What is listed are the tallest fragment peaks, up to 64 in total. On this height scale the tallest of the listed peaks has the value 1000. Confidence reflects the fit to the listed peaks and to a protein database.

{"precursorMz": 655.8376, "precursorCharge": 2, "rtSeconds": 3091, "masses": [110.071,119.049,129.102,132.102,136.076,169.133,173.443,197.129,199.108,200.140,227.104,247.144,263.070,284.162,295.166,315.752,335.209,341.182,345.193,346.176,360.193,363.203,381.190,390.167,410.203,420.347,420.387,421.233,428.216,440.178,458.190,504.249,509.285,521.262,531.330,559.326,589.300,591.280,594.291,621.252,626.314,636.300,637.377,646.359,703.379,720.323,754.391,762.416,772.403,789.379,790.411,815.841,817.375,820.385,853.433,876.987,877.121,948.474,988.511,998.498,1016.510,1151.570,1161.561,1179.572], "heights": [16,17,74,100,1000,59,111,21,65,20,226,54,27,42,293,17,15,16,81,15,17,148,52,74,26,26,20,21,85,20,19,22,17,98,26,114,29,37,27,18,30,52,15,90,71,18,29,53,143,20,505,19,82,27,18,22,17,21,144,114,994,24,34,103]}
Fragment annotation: 132.10 -> y1 +L, 295.17 -> y2 +Y, 521.26 -> y4 +PE, 948.47 -> y9, 200.14 -> b2 +KA, 363.20 -> b3 +Y, 559.33 -> b5 +PV, 646.36 -> b6 +S, 703.38 -> b7 +G, 790.41 -> b8 +S, 1016.51 -> b10 +PE, 1179.57 -> b11 +Y, 345.19 -> b3-H2O, 346.18 -> b3-NH3, 772.40 -> b8-H2O, 998.50 -> b10-H2O, 1161.56 -> b11-H2O, 335.21 -> a3, 531.33 -> a5, 762.42 -> a8, 988.51 -> a10, 1151.57 -> a11, 169.13 -> internal PV-CO, 197.13 -> internal PV, 199.11 -> internal PE-CO, 227.10 -> internal PE, 284.16 -> internal PVS, 341.18 -> internal PVSG, 360.19 -> internal YPV, 390.17 -> internal PEY, 428.22 -> internal PVSGS, 136.08 -> immonium Y
Candidate: KAYPVSGSPEYL
Confidence: high
Modified residues: none
Taxon: Homo sapiens
Stretches of unproven order: K1-A2, P4-V5, P9-E10

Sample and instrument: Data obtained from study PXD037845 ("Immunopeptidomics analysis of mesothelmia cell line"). The sample comes from Homo sapiens. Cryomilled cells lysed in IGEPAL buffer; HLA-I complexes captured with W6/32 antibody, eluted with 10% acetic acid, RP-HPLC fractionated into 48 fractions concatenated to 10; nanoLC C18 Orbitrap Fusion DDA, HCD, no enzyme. Keep in mind that nobody digested this sample with a protease before measuring it. Instrument for these spectra: Orbitrap Fusion.